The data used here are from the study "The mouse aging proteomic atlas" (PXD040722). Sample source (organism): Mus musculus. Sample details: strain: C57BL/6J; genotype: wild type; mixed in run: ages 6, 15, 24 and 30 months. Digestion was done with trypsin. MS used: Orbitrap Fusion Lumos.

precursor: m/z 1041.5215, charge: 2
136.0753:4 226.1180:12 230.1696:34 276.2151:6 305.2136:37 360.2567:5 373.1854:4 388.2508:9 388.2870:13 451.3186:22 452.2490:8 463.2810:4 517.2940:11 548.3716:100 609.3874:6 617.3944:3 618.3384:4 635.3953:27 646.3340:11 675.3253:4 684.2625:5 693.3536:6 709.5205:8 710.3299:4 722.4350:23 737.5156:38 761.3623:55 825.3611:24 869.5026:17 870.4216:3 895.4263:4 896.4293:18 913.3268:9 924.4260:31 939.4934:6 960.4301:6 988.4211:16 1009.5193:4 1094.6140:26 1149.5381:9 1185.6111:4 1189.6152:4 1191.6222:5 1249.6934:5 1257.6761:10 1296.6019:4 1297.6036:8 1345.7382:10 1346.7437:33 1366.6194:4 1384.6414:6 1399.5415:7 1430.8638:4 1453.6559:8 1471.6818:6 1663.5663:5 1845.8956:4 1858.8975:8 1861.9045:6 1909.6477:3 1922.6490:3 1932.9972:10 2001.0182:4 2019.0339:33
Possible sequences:
- (tmtpro)-M(ox)EEDYPQFSSPK(tmtpro) [99%]
Mods: a TMTpro tag on the N-terminus, oxidation on M1 and a TMTpro tag on K12
Calculated mass: 2081.0273 Da
Precursor mass error: +0.6 ppm
Intensity explained: 52%
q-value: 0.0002
Species: Mus musculus
Precursor neutral mass: 2081.028 Da
Order not shown by the fragments: P6-Q7
Explained peaks: 136.0753 -> immonium Y, 305.2136 -> tag ion, 373.1854 -> PQF internal, 451.3186 -> y1, 452.2490 -> b1, 517.2940 -> b2-CH4SO, 548.3716 -> y2, 617.3944 -> y3-H2O, 646.3340 -> b3-CH4SO, 710.3299 -> b3, 722.4350 -> y4, 761.3623 -> b4-CH4SO, 825.3611 -> b4, 869.5026 -> y5, 924.4260 -> b5-CH4SO, 960.4301 -> a5, 988.4211 -> b5, 1009.5193 -> precursor-CH4SO^2, 1094.6140 -> y7, 1149.5381 -> b7-CH4SO, 1257.6761 -> y8, 1296.6019 -> b8-CH4SO